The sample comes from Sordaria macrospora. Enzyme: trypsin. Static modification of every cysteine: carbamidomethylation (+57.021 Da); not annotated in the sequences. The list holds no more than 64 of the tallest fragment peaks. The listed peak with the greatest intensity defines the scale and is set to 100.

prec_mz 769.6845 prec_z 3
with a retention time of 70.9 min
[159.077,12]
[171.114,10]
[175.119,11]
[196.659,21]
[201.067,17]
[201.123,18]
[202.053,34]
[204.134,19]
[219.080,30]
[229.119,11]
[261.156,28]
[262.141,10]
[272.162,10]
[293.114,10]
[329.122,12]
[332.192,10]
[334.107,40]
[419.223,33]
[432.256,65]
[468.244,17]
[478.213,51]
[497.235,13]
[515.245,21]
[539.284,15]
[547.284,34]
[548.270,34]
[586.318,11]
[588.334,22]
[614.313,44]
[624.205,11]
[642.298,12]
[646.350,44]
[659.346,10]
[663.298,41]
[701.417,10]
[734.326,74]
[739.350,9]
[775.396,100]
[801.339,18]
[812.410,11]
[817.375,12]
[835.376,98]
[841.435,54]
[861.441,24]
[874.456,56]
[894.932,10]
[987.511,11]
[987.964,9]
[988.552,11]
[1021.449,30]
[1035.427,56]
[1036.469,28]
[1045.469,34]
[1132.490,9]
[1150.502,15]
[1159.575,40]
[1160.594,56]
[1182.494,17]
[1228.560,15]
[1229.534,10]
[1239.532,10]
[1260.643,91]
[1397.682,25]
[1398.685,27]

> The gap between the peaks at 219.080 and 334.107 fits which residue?
The difference is 115.027, which corresponds to aspartate (D), residue mass 115.027.

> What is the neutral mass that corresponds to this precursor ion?
2306.032 Da = 3 × (m/z − 1.00728).

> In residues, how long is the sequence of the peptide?
21 amino acid residues.

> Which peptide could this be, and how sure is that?
* AM(+15.99)DADGWFHTGDIVEVDSLGR (confidence 0.99)

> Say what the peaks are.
{"775.396": "y7", "1260.643": "y12", "432.256": "y4", "874.456": "y8", "646.350": "y6", "334.107": "b3", "547.284": "y5", "219.080": "b2", "1036.469": "y19-NH3^2", "201.067": "b2-H2O", "175.119": "y1"}